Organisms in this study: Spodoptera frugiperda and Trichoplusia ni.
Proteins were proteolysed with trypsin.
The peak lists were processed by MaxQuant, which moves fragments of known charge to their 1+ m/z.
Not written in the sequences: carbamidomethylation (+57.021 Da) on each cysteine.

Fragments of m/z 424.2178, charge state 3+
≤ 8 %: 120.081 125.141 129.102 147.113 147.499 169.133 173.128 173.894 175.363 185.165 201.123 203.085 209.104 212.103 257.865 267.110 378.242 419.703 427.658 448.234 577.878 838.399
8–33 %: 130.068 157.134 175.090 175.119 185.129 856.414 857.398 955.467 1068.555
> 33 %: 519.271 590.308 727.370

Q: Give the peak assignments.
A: y1 +R = 175.119, y3 +LC = 448.234, y4 +A = 519.271, y5 +A = 590.308, y6 +H = 727.370, y7 +E = 856.414, y9 +LV = 1068.555, b2 +MA = 203.085, y7-H2O = 838.399, y7-H2O++ = 419.703, a2 = 175.090, int AL-CO = 157.134, int AL = 185.129, int HA = 209.104, int EH = 267.110

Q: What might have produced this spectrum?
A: MALVEHAALCR (prob. 99%)

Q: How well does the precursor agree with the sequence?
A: The calculated value is m/z 424.2180, and the resulting error is -0.5 ppm.

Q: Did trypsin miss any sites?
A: Zero.

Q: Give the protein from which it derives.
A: MAU2 chromatid cohesion factor homolog (LOC118266352, A0A9R0EVQ3, Spodoptera frugiperda), residues 284 to 294; number of other genes with the same peptide: 2.